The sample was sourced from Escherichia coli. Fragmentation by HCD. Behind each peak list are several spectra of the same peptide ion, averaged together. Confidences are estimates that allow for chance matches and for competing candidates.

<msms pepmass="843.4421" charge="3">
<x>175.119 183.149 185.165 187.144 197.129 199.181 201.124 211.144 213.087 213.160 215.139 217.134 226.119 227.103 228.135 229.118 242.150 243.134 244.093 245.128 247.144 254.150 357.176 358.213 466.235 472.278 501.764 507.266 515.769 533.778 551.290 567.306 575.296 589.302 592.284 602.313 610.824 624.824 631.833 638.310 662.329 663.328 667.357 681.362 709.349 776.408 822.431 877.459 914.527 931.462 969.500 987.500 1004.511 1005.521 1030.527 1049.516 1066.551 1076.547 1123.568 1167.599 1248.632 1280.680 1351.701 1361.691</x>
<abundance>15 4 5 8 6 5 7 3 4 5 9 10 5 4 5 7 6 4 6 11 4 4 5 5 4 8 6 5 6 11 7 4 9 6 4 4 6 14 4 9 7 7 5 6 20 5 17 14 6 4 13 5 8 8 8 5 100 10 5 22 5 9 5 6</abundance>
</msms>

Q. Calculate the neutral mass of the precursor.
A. 2527.304 Da, the result of (m/z minus 1.00728) times 3.

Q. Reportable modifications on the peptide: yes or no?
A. Nope.

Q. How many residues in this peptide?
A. 22 residues in total.

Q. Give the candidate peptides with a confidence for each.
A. DPNHKPELVFALTPFLAMNAFR, 0.99

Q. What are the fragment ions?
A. 175.119 (y1), 185.165 (internal LV-CO), 187.144 (internal LT-CO), 197.129 (internal LT-H2O), 213.087 (b2), 213.160 (internal LV), 215.139 (internal LT), 217.134 (internal PF-CO), 227.103 (internal PE), 243.134 (internal EL), 245.128 (internal PF), 247.144 (internal VF), 358.213 (internal PFL), 466.235 (b8²⁺), 507.266 (y4), 515.769 (b9²⁺), 533.778 (y9²⁺), 575.296 (y10-H2O²⁺), 589.302 (b10²⁺), 592.284 (b5), 624.824 (b11²⁺), 631.833 (y11-H2O²⁺), 638.310 (y5), 667.357 (y12-H2O²⁺), 681.362 (b12²⁺), 709.349 (y6), 822.431 (y7), 931.462 (b8), 969.500 (y8), 1030.527 (b9), 1049.516 (y9-NH3), 1066.551 (y9), 1167.599 (y10), 1248.632 (b11), 1280.680 (y11)

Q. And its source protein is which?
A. Mannose-6-phosphate isomerase (manA, P00946), residues 128 to 149.

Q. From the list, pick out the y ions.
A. y1, y4, y5, y6, y7, y8, y9, y10 and y11.